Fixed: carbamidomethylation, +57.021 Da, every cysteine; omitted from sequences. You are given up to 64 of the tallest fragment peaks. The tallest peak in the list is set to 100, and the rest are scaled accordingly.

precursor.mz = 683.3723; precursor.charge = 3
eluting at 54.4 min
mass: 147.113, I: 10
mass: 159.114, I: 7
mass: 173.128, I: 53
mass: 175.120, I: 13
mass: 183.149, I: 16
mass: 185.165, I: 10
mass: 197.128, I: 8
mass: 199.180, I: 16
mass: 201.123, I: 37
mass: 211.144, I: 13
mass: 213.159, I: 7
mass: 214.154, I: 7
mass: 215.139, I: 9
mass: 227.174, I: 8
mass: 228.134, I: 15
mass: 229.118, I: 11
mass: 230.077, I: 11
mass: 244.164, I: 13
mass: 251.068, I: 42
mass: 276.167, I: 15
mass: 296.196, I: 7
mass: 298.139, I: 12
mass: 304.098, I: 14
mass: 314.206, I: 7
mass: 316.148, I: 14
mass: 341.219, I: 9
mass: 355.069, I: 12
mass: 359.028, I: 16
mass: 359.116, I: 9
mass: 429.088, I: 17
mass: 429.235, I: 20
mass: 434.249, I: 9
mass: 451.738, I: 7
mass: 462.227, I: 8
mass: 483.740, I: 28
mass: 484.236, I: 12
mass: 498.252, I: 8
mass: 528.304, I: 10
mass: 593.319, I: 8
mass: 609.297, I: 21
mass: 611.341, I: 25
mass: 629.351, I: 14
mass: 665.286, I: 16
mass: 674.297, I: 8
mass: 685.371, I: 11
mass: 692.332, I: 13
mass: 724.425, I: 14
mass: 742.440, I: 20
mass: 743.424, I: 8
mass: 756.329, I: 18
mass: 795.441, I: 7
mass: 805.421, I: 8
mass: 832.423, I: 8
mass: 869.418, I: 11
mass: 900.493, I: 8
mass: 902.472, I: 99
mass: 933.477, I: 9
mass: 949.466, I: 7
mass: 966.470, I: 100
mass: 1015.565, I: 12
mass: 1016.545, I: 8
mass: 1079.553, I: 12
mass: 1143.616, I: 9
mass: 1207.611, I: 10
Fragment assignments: [(175.120, "y1 +R"), (276.167, "y2 +T"), (462.227, "y4 +GE"), (609.297, "y5 +F"), (756.329, "y6 +M[Oxidation]"), (869.418, "y7 +L"), (966.470, "y8 +P"), (483.740, "y8^2+"), (1079.553, "y9 +I"), (1207.611, "y10 +Q"), (201.123, "b2 +TV"), (314.206, "b3 +I"), (429.235, "b4 +D"), (629.351, "b6 +SL"), (742.440, "b7 +L"), (692.332, "y6-CH4SO"), (805.421, "y7-CH4SO"), (902.472, "y8-CH4SO"), (451.738, "y8-CH4SO^2+"), (1143.616, "y10-CH4SO"), (296.196, "b3-H2O"), (498.252, "b5-H2O"), (611.341, "b6-H2O"), (724.425, "b7-H2O"), (173.128, "a2"), (183.149, "int IP-CO"), (185.165, "int VI-CO"), (199.180, "int LL-CO"), (211.144, "int IP"), (213.159, "int VI"), (227.174, "int LL"), (228.134, "int VQ"), (229.118, "int ID"), (298.139, "int IDS-H2O"), (316.148, "int IDS"), (341.219, "int LVQ")]
Proposed peptide: TVIDSLLVQIPLM[Oxidation]FGETR
Confidence in the match: confident
Not ruled out: n/a
Modifications: oxidation on M13
Molecular formula: C92H154N22O28S
Matched intensity: 69%
Bonds covered: 14 of 17

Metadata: The sample was obtained from Pocillopora acuta. Sample details: material: whole larvae (pool of 10); time: planula larva. Protein digestion was performed with trypsin. Run on Q Exactive HF, fragmented with HCD.